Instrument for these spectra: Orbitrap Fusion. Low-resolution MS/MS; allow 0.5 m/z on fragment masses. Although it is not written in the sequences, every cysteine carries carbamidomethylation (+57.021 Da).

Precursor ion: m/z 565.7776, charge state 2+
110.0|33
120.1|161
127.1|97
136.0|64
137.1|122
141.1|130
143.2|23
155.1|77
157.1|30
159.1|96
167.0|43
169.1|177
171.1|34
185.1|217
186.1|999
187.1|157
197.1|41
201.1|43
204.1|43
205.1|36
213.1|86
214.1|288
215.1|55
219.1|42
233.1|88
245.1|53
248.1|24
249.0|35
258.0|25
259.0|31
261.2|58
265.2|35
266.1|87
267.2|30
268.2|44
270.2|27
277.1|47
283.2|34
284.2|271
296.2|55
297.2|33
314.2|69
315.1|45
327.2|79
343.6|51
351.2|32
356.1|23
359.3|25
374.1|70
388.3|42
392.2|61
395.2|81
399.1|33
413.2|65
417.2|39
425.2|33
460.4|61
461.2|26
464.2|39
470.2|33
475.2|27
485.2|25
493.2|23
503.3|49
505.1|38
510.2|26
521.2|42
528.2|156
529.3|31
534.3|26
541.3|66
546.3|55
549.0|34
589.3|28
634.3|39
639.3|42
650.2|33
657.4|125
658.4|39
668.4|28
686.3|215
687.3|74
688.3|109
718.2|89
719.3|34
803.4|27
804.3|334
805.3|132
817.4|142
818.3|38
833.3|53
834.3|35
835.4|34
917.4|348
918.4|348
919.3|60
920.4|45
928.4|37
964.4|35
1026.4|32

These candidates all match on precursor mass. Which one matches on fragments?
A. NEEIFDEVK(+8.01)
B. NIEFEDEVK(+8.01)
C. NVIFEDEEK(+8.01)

Option C: NVIFEDEEK(+8.01). Matched b and y ion counts: 1 for A, 2 for B and 10 for C.

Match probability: 0.99
Matched peaks: 155.1 -> y1 +K(+8.01), 284.2 -> y2 +E, 413.2 -> y3 +E, 528.2 -> y4 +D, 657.4 -> y5 +E, 804.3 -> y6 +F, 917.4 -> y7 +I, 214.1 -> b2 +NV, 327.2 -> b3 +I, 718.2 -> b6 +FED, 137.1 -> y1-H2O, 266.1 -> y2-H2O, 395.2 -> y3-H2O, 510.2 -> y4-H2O, 639.3 -> y5-H2O, 197.1 -> b2-NH3, 186.1 -> a2, 120.1 -> imm(F), 529.3 -> y4 M+1, 658.4 -> y5 M+1, 719.3 -> b6 M+1, 805.3 -> y6 M+1